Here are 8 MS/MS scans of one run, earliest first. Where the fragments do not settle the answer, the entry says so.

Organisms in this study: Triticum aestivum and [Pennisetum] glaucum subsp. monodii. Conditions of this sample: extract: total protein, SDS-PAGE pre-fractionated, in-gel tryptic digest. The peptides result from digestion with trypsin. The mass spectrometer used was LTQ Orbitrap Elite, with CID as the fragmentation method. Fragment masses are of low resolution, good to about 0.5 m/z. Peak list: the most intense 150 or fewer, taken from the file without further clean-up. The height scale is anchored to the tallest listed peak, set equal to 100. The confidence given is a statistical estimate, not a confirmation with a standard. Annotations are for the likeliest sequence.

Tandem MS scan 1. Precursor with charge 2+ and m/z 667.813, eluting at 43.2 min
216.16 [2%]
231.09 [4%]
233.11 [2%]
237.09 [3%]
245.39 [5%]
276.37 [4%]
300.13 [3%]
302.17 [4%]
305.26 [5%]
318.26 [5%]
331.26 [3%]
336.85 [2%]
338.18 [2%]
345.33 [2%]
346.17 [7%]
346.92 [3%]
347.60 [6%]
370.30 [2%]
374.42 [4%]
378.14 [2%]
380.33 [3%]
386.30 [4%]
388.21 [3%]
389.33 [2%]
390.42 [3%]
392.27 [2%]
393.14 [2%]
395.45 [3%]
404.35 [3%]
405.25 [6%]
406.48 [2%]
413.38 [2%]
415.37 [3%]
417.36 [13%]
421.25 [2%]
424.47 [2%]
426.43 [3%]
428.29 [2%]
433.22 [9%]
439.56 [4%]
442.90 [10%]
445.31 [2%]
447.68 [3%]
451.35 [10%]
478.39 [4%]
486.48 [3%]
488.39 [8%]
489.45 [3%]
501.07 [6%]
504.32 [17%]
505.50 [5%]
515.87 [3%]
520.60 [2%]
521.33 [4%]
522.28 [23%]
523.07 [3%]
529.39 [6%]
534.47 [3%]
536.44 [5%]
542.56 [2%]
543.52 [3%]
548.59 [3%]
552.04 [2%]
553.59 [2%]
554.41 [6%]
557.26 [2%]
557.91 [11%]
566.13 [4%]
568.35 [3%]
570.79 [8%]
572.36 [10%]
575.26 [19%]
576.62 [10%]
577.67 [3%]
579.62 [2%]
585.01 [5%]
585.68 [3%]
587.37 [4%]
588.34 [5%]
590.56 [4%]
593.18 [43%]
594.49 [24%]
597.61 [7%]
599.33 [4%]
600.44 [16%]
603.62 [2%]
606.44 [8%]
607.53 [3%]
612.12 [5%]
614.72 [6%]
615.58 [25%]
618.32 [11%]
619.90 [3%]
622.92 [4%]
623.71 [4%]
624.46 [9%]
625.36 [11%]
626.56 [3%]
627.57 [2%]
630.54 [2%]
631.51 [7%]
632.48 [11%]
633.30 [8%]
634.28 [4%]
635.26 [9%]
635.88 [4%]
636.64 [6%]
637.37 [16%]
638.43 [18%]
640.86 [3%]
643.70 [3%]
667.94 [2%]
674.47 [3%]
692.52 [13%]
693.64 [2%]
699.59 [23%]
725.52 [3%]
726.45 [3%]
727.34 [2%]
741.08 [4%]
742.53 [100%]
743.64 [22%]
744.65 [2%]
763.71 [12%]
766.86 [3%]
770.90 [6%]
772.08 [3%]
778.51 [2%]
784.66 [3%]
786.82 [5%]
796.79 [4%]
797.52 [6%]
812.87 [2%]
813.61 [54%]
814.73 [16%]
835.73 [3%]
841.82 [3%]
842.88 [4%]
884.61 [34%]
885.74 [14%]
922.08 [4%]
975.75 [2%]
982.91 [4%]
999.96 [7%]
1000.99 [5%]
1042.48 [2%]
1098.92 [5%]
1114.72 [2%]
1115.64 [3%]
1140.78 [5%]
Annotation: y_4 = 451.35, y_5 = 522.28, y_6 = 593.18, y_7 = 692.52, b_6 = 572.36, b_8 = 742.53, b_9 = 813.61, b_10 = 884.61, b_10^2+ = 442.90, b_12 = 1114.72, b_12^2+ = 557.91, y_4-H2O = 433.22, y_5-H2O = 504.32, y_6-H2O = 575.26, b_6-H2O = 554.41, b_7-H2O = 625.36, b_8-NH3 = 725.52, b_13^2+ or a_7 = 615.58, y_5-H2O isotope = 505.50, y_7 isotope = 693.64, b_8 isotope = 743.64, b_9 isotope = 814.73, b_10 isotope = 885.74
Putative peptide: KAGGSK[+43.0058]AVAADDDS (90%)
PTMs: carbamylation on K6
Share of listed intensity explained: 44%

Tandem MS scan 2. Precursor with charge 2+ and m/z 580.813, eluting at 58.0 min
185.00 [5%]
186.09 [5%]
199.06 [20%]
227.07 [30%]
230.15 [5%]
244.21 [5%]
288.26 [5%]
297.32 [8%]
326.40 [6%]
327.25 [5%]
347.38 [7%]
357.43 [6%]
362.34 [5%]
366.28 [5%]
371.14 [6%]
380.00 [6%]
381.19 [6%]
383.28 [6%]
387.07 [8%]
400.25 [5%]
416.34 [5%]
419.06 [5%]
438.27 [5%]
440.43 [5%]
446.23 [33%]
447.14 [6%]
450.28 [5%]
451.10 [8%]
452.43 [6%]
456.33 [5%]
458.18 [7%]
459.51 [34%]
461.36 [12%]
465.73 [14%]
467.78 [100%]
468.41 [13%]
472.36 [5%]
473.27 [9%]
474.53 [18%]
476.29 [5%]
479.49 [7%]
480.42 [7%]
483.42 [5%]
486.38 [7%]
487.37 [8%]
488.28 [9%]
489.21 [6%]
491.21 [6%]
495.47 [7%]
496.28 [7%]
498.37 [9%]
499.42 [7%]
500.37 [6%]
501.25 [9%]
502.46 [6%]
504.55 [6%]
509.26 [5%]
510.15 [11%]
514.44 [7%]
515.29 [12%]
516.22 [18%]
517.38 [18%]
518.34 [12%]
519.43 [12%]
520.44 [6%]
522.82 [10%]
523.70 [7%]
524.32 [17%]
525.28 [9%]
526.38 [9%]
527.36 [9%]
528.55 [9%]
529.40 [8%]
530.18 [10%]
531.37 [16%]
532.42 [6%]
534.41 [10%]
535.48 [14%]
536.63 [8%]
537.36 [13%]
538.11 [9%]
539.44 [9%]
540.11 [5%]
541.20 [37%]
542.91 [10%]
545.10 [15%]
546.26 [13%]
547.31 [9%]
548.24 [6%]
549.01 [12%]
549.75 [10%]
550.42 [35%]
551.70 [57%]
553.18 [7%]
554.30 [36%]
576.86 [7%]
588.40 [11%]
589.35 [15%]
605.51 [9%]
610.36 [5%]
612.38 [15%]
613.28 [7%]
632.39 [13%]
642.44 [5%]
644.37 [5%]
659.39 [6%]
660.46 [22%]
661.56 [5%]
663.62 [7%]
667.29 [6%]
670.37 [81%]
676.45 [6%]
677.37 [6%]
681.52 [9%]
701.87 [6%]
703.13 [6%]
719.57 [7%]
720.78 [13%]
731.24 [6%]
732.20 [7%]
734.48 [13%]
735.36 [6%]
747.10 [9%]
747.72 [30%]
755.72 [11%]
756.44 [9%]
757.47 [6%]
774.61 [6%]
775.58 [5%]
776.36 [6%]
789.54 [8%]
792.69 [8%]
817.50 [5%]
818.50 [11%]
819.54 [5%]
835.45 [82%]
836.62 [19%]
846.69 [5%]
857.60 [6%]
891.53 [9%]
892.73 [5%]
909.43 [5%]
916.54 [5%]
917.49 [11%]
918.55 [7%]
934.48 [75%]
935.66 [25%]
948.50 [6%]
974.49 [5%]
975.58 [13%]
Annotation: y_4 = 534.41, y_7 = 835.45, y_8 = 934.48, y_8^2+ = 467.78, y_9^2+ = 524.32, b_2 = 227.07, b_3 = 326.40, b_5 = 498.37, b_7 = 756.44, y_8-NH3 = 917.49, a_2 = 199.06, y_7 isotope = 836.62, y_8-NH3 isotope = 918.55, y_8 isotope = 935.66
Putative peptide: ILVDGEEKSK[+43.0058] (60%); ILVDGEEK[+43.0058]SK (30%); something unlisted (10%)

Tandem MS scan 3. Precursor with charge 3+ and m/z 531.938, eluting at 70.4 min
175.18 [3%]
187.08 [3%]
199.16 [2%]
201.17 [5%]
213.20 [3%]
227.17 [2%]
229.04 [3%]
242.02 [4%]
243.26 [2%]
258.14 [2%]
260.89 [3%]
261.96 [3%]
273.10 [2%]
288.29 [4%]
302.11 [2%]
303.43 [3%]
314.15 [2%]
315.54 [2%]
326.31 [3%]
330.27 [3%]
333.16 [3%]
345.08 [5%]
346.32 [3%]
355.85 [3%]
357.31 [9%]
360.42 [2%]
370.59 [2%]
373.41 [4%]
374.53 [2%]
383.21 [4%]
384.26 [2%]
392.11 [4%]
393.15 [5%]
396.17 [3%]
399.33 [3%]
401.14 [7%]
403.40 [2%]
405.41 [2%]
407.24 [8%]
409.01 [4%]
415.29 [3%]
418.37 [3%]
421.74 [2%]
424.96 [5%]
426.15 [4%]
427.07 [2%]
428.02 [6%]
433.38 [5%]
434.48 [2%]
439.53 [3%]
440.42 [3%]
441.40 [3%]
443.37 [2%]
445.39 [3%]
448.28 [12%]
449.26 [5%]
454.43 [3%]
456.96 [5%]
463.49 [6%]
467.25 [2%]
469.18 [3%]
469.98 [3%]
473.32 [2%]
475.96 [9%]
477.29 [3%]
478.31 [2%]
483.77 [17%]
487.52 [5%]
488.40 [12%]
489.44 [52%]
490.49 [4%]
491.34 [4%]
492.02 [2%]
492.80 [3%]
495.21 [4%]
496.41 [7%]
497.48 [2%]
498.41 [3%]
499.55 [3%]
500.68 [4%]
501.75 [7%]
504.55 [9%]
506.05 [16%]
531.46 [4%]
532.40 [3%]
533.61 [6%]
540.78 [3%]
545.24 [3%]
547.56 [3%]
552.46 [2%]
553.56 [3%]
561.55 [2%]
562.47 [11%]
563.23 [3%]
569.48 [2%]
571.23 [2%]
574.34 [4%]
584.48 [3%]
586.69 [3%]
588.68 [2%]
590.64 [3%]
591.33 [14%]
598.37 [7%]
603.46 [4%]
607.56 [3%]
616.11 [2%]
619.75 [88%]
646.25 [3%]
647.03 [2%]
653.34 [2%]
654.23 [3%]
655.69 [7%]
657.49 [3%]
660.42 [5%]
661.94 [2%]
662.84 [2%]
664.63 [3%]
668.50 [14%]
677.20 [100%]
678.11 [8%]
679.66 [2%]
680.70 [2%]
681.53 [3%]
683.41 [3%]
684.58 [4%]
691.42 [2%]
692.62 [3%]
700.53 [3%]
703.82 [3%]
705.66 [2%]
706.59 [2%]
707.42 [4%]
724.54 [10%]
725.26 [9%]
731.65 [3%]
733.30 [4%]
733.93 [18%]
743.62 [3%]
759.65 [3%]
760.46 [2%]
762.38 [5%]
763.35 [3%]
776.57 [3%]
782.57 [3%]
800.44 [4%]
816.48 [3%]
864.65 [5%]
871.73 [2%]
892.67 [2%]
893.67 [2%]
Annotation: none made
Putative peptide: no peptide assigned

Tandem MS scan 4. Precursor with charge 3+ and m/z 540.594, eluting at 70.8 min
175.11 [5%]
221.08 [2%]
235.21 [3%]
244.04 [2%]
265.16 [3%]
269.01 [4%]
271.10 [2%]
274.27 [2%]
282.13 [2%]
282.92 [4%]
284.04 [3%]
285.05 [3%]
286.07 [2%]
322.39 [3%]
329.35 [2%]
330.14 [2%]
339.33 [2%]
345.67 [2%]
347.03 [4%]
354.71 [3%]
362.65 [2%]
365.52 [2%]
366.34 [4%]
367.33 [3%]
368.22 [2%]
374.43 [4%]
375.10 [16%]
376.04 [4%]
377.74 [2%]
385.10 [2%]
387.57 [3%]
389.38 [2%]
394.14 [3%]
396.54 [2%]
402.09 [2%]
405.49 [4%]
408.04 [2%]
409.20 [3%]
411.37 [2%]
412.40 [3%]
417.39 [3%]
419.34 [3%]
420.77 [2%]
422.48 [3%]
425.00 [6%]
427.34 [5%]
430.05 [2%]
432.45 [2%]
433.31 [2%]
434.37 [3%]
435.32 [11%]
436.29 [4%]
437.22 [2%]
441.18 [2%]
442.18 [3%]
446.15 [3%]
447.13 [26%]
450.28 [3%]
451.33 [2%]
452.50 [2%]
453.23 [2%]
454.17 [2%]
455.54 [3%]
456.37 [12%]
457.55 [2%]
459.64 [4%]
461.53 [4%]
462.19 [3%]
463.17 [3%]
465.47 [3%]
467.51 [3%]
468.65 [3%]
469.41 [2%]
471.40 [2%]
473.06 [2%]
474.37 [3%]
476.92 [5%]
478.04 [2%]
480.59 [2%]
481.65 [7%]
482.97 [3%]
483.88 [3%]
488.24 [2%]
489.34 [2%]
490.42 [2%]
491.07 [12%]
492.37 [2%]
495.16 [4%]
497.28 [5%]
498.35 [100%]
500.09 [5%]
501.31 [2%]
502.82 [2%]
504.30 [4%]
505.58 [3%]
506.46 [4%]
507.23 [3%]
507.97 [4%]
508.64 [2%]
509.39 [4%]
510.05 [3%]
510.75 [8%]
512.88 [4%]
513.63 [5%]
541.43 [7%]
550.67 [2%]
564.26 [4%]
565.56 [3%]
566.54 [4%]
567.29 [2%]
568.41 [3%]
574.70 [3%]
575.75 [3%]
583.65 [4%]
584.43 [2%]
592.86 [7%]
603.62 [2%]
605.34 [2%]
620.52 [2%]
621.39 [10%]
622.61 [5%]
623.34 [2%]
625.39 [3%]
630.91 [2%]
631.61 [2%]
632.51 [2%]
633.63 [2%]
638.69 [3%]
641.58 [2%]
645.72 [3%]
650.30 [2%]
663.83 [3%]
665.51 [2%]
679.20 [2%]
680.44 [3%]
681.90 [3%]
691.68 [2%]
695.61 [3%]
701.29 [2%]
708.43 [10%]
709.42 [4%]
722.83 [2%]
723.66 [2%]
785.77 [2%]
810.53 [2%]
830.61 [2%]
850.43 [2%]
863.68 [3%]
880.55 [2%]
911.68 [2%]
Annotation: y_3 = 435.32, y_5 = 621.39, y_6 = 708.43, b_8^2+ = 456.37, b_8-H2O^2+ = 447.13, b_9-H2O^2+ = 491.07, y_3 isotope = 436.29, y_6 isotope = 709.42
Putative peptide: LSHLDEDTSGELFR isolated at M+1 (99%)
PTMs: none
Share of listed intensity explained: 15%

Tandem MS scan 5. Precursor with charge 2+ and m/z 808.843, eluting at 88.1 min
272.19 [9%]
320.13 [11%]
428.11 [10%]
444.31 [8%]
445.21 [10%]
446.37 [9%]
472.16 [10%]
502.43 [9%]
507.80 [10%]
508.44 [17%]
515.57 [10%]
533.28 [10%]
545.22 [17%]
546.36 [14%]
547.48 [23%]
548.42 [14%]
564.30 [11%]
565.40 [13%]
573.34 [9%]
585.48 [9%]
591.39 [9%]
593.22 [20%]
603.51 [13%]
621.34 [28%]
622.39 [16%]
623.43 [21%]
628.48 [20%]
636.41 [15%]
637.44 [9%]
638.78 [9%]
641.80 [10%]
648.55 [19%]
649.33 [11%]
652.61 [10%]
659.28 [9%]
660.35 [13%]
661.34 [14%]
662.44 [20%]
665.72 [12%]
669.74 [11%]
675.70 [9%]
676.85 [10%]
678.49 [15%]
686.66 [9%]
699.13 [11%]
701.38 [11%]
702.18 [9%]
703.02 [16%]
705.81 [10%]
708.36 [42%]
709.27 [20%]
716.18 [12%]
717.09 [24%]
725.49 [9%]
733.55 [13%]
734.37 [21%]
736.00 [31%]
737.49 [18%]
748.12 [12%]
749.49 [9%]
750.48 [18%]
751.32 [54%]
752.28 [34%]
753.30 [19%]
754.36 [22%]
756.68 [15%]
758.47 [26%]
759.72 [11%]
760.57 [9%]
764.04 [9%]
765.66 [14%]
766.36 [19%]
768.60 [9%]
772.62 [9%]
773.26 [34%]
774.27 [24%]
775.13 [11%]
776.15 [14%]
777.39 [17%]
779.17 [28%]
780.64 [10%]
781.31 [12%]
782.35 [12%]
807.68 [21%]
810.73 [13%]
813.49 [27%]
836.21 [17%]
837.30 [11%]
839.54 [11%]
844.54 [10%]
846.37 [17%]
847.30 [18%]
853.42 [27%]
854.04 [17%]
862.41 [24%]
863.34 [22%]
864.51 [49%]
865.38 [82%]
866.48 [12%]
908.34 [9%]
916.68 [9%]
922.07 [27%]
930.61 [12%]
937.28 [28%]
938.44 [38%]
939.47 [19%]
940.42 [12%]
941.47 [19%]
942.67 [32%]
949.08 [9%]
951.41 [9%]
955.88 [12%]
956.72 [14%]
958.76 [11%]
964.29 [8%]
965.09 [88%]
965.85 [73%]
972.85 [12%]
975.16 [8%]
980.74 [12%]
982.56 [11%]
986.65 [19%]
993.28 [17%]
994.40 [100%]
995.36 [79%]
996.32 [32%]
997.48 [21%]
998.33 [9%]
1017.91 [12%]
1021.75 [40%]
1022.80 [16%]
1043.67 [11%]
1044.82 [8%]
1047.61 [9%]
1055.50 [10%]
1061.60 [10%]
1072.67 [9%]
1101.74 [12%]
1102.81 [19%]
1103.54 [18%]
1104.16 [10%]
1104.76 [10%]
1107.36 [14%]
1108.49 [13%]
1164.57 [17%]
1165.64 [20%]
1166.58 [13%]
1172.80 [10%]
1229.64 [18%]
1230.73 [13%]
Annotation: y_4 = 565.40, y_5 = 636.41, y_6 = 751.32, y_7 = 937.28, y_8 = 994.40, y_9 = 1107.36, b_3 = 320.13, b_6 = 621.34, b_8 = 864.51, b_8-H2O = 846.37, y_10 or b_11 = 1164.57, y_6 isotope = 752.28, y_8 isotope = 995.36
Putative peptide: GFDMGIGWDANM[+15.9949]ER isolated at M+2 (99%)
PTMs: oxidation on M12
Share of listed intensity explained: 17%

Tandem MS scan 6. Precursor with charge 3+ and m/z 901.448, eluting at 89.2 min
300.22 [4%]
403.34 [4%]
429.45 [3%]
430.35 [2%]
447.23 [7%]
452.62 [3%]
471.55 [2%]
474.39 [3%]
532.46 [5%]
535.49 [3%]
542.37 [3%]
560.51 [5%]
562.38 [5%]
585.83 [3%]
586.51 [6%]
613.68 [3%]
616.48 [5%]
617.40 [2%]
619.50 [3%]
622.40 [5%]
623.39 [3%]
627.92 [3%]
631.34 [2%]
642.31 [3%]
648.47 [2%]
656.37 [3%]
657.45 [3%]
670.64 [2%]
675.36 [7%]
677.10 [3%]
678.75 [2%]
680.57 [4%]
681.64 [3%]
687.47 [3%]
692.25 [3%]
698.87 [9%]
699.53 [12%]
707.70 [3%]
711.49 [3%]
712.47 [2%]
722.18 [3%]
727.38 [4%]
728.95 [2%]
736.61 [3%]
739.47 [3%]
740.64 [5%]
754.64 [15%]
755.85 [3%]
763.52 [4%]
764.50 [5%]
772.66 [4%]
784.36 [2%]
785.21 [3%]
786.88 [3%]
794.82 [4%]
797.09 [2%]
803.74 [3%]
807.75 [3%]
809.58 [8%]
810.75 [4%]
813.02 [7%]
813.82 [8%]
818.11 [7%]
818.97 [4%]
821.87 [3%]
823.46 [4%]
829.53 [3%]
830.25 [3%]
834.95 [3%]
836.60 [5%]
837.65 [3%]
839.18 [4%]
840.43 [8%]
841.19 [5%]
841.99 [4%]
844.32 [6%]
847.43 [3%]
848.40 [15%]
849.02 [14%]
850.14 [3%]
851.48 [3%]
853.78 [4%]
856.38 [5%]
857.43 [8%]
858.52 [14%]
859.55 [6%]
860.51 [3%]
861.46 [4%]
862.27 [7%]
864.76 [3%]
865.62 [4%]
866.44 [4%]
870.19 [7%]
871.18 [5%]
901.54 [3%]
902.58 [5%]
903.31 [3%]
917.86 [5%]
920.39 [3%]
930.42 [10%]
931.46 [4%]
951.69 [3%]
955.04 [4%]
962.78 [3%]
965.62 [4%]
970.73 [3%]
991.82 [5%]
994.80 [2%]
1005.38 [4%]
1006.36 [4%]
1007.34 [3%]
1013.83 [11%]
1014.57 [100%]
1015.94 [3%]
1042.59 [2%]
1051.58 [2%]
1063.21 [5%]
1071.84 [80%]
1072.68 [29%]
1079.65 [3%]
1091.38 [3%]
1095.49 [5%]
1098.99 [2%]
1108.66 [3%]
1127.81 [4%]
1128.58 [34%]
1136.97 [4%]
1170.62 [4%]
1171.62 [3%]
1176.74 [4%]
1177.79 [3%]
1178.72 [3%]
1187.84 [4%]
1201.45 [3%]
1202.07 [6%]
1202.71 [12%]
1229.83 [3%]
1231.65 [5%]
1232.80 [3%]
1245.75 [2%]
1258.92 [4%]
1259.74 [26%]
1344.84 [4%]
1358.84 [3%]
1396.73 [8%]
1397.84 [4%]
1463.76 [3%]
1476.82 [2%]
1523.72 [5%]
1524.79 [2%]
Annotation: y_12^2+ = 699.53, y_15^2+ = 849.02, y_16^2+ = 930.42, y_18^2+ = 1014.57, y_19^2+ = 1071.84, y_20^2+ = 1128.58, y_22^2+ = 1259.74, b_3 = 300.22, b_4 = 447.23, b_6 = 675.36, b_16^2+ = 858.52
Putative peptide: AIDFIDPAYAVEPEPSQFHSN[+0.9840]VVR (55%); AIDFIDPAYAVEPEPSQ[+0.9840]FHSNVVR (20%); AIDFIDPAYAVEPEPSQFHSNVVR isolated at M+1 (15%)

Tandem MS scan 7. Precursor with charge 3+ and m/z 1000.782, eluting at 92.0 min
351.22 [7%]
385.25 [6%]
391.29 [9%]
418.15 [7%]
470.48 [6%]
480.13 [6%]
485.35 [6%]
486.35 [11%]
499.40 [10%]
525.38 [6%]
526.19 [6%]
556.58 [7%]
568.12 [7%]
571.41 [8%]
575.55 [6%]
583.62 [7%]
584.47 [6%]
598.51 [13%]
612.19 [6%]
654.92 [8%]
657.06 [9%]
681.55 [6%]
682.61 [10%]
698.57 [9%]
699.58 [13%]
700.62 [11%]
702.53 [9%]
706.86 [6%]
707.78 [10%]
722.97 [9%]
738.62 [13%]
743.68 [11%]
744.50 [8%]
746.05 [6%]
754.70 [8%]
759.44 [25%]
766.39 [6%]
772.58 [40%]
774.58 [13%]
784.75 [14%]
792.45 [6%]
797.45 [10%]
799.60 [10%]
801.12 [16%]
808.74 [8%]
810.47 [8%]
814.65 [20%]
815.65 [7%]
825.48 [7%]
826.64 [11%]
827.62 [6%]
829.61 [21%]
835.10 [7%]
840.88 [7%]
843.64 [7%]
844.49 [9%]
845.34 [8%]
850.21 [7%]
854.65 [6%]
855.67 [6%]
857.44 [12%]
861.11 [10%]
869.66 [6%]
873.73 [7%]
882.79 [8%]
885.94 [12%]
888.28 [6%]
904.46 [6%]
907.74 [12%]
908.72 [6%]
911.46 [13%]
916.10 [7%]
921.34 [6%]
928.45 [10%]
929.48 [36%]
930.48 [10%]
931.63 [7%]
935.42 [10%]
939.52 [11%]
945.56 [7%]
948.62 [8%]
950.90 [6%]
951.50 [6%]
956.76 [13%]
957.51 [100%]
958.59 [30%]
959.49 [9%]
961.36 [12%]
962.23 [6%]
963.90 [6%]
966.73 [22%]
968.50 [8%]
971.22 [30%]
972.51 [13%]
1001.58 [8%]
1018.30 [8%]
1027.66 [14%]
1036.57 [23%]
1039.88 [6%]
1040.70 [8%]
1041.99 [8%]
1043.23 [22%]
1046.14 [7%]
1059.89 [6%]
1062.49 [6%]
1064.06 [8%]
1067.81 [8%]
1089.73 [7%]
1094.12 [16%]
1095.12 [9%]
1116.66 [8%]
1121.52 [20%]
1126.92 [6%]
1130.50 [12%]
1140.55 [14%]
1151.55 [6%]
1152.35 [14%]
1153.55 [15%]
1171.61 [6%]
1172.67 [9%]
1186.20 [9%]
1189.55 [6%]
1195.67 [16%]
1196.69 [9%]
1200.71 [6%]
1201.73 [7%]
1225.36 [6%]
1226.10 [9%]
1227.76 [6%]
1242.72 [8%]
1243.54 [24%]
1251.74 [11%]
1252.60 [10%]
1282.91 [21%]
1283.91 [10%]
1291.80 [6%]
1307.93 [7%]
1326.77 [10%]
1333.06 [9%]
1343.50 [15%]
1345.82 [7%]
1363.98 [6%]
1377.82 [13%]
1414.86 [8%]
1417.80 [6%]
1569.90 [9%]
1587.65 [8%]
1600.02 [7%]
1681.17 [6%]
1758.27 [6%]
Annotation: y_5 = 499.40, y_9 = 929.48, y_11 = 1171.61, y_13 = 1343.50, y_15 = 1587.65, y_21^2+ = 1151.55, b_4 = 470.48, b_5 = 598.51, b_6 = 699.58, b_9 = 1040.70, b_14^2+ = 829.61, b_22^2+ = 1251.74, y_8-NH3 = 797.45, b_17-H2O^2+ = 971.22, b_18-H2O^2+ = 1027.66, b_21-H2O^2+ = 1186.20, b_22-H2O^2+ = 1242.72, b_8 or y_9-H2O = 911.46, b_18^2+ or y_19-H2O^2+ = 1036.57, b_19^2+ or y_20-H2O^2+ = 1094.12, b_10 or y_11-H2O = 1153.55, y_9 isotope = 930.48
Putative peptide: LRAEQTPDELEMEDGDEIDAMLHQTGG (99%)
PTMs: none
Share of listed intensity explained: 19%
Termini: one end was not made by the enzyme

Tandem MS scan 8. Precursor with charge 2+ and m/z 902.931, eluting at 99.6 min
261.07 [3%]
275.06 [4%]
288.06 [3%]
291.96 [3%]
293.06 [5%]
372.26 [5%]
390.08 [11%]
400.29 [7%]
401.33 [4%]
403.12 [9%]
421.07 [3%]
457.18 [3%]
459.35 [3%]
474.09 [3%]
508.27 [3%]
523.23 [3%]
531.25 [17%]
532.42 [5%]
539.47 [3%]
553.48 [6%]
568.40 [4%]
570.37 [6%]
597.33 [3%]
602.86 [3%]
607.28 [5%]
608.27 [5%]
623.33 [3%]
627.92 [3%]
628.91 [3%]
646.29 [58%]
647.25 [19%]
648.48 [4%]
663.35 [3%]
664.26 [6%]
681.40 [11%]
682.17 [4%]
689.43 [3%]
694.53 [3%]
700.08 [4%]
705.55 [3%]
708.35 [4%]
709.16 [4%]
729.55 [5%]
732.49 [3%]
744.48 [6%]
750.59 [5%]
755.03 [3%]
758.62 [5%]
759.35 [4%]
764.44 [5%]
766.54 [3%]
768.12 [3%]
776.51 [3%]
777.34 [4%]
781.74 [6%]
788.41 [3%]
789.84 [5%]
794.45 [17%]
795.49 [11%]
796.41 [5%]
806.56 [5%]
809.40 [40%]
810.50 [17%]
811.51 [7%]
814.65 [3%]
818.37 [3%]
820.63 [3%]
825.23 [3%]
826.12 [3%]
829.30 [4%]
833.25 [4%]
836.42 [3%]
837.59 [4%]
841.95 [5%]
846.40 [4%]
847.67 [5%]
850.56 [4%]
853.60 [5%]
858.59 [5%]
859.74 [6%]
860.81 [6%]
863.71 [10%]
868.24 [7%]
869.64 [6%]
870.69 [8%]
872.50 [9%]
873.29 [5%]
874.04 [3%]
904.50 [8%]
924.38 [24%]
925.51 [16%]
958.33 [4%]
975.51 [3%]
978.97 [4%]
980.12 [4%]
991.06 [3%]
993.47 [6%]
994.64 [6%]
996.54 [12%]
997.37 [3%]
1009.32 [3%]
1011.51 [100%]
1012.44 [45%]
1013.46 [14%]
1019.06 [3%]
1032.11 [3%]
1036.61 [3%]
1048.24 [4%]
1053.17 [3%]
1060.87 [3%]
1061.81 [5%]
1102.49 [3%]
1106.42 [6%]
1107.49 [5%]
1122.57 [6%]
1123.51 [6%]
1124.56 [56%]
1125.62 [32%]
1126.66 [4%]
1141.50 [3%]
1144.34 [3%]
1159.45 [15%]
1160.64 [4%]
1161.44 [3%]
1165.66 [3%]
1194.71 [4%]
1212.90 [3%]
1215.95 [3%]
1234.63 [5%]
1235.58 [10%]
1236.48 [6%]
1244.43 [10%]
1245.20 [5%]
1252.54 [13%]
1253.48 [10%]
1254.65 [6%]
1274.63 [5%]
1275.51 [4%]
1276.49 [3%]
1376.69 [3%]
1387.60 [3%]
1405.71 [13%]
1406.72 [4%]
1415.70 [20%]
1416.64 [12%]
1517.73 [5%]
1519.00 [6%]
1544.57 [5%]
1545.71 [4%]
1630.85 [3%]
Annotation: y_2 = 288.06, y_4 = 531.25, y_5 = 646.29, y_6 = 809.40, y_7 = 924.38, y_8 = 1011.51, y_9 = 1124.56, y_10 = 1252.54, y_11 = 1415.70, b_2 = 261.07, b_3 = 390.08, b_5 = 681.40, b_6 = 794.45, b_8 = 996.54, b_9 = 1159.45, b_10 = 1274.63, b_12 = 1517.73, b_13 = 1630.85, y_8-H2O = 993.47, y_10-H2O = 1234.63, y_10-NH3 = 1235.58, b_3-H2O = 372.26, b_5-H2O = 663.35, b_5-NH3 = 664.26, b_6-NH3 = 777.34, b_9-H2O = 1141.50, y_4 isotope = 532.42, y_5 isotope = 647.25, b_6 isotope = 795.49, y_6 isotope = 810.50, y_7 isotope = 925.51, b_8 isotope = 997.37, y_8 isotope = 1012.44, y_9 isotope = 1125.62, b_9 isotope = 1160.64, y_10-NH3 isotope = 1236.48, y_10 isotope = 1253.48, b_10 isotope = 1275.51, y_11 isotope = 1416.64
Putative peptide: FLEYQLSDYN[+0.9840]GWLR (99%)
PTMs: deamidation on N10
Share of listed intensity explained: 56%